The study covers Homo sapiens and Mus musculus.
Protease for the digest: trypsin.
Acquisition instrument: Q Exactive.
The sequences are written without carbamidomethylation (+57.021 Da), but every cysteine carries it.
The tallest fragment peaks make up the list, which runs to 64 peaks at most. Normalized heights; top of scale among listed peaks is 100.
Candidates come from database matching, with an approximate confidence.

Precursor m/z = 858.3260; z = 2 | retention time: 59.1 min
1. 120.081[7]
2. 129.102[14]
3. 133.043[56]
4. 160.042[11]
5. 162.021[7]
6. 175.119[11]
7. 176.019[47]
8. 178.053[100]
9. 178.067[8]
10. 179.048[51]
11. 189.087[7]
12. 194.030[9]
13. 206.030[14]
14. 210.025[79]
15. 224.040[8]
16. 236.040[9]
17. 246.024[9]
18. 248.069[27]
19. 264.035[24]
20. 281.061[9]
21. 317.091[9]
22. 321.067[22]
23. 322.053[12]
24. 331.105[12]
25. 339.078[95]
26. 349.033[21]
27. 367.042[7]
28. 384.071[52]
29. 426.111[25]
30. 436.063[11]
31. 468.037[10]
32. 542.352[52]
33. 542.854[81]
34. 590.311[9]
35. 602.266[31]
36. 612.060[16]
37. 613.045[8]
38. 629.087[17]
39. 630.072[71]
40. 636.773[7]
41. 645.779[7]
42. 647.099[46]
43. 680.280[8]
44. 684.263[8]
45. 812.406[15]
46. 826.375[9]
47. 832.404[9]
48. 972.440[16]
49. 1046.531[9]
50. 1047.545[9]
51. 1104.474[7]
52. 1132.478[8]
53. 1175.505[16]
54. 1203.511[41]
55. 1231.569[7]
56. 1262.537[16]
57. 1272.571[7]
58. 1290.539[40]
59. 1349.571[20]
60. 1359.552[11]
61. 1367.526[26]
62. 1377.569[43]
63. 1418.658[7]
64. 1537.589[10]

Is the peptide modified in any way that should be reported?
Modifications to report: none.

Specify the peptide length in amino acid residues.
14 residues.

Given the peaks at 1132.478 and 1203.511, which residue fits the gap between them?
The gap equals 71.033 and corresponds to alanine (A), which has a residue mass of 71.037.

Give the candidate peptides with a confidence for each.
STCPRPLCCASSCC (very strong)

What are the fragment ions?
179.048 y1 | 339.078 y2 | 426.111 y3 | 1367.526 y11 | 684.263 y11 2+ | 189.087 b2 | 602.266 b5 | 812.406 b7 | 972.440 b8 | 1132.478 b9 | 1203.511 b10 | 1290.539 b11 | 645.779 b11 2+ | 1377.569 b12 | 1537.589 b13 | 321.067 y2-H2O | 331.105 b3-H2O | 636.773 b11-H2O 2+ | 1359.552 b12-H2O | 680.280 b12-H2O 2+ | 1104.474 a9 | 1175.505 a10 | 1262.537 a11 | 1349.571 a12 | 133.043 immonium C(cam)

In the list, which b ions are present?
b2, b5, b7, b8, b9, b10, b11, b12 and b13.

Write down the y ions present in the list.
y1, y2, y3 and y11.

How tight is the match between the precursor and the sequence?
The expected m/z is 858.3250, making the error +1.2 ppm.

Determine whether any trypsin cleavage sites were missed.
No, none.